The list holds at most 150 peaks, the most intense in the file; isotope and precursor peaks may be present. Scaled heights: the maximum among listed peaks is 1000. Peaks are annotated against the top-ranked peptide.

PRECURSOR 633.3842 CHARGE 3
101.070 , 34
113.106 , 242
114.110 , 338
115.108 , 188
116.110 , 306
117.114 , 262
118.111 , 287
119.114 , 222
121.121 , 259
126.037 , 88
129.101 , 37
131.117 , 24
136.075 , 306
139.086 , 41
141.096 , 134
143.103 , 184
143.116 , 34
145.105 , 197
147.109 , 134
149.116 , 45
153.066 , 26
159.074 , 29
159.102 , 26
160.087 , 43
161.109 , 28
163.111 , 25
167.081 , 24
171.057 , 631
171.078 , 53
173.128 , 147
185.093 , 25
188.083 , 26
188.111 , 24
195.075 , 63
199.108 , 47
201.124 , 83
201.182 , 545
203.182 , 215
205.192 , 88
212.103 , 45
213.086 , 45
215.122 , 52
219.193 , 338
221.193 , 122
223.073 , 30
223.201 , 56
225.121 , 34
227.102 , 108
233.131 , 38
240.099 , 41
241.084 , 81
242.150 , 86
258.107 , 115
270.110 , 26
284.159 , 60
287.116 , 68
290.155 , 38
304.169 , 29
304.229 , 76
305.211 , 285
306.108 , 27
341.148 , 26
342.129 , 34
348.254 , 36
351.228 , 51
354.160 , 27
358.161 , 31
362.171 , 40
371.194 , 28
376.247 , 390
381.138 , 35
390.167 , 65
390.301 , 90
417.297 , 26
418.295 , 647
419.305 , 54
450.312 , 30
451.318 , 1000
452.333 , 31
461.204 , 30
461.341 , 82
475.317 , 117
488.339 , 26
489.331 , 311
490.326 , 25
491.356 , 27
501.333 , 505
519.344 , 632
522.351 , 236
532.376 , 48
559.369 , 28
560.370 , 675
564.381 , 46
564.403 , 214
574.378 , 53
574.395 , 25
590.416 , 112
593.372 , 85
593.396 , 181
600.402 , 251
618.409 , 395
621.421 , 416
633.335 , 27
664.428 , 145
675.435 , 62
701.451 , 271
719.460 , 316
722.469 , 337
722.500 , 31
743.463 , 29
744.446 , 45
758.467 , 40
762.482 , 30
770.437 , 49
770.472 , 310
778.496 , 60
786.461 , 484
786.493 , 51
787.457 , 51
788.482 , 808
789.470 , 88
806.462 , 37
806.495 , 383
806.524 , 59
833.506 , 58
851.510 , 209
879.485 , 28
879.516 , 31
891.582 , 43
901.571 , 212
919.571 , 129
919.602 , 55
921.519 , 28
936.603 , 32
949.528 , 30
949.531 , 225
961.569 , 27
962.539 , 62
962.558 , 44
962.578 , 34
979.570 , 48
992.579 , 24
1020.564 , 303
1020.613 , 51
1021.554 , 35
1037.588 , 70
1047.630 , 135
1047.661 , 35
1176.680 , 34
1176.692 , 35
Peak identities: {"451.318": "y1+ +K[+304.2054]", "564.403": "y2+ +L", "621.421": "y3+ +G", "722.469": "y4+ +T", "851.510": "y5+ +E", "979.570": "y6+ +Q", "418.295": "b1+ +[+304.2054]-L", "519.344": "b2+ +T", "618.409": "b3+ +V", "719.460": "b4+ +T", "806.495": "b5+ +S", "919.571": "b6+ +L", "1047.630": "b7+ +Q", "1176.680": "b8+ +E", "833.506": "y5-H2O+", "961.569": "y6-H2O+", "962.539": "y6-NH3+", "501.333": "b2-H2O+", "600.402": "b3-H2O+", "701.451": "b4-H2O+", "788.482": "b5-H2O+", "901.571": "b6-H2O+", "390.301": "a1+", "590.416": "a3+", "778.496": "a5+", "891.582": "a6+", "159.074": "TG internal", "173.128": "TV-CO internal", "201.124": "TV internal", "240.099": "QE-H2O internal", "242.150": "LQ internal", "258.107": "QE internal", "371.194": "LQE internal", "101.070": "Q immonium", "305.211": "cleaved tag", "113.106": "reporter ion", "114.110": "reporter ion", "115.108": "reporter ion", "116.110": "reporter ion", "117.114": "reporter ion", "118.111": "reporter ion", "119.114": "reporter ion", "121.121": "reporter ion"}
Best hit: [+304.2054]-LTVTSLQETGLK[+304.2054] (99%)
Mods: an iTRAQ 8-plex tag on the N-terminus and an iTRAQ 8-plex tag on K12 | Molecular formula: C70[13C]14H148N20[15N]2O26 | Mass error: -2.0 ppm | Intensity explained: 51% | Backbone bonds with an ion: 11 of 11

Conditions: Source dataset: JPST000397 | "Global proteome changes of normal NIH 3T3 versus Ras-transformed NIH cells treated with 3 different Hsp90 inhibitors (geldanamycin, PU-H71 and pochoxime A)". The sample was sourced from Mus musculus. Sample conditions: material: cultured fibroblast cells; time: 24 h treatment; medium: DMEM with 10% fetal bovine serum; mixed in run: normal NIH-3T3 and Ras-transformed NIH-3T3 cells treated with vehicle (DMSO), geldanamycin, PU-H71 or pochoxime A. Proteins were proteolysed with trypsin. MS/MS acquired on TripleTOF 5600.